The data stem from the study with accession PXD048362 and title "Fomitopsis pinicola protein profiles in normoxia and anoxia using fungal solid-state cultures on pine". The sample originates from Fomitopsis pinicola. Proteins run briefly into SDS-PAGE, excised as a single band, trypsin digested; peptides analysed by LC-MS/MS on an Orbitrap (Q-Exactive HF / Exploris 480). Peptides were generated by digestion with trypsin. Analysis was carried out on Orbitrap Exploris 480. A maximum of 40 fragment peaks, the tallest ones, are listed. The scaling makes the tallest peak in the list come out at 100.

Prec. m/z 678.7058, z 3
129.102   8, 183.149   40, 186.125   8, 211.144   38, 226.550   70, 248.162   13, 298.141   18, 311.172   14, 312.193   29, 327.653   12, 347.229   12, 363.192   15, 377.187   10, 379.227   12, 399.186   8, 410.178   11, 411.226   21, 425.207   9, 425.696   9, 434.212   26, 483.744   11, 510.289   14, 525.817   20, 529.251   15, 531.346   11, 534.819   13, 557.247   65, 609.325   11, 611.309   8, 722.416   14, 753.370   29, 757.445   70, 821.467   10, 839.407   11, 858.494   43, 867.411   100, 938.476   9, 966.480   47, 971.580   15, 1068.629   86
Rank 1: no peptide assigned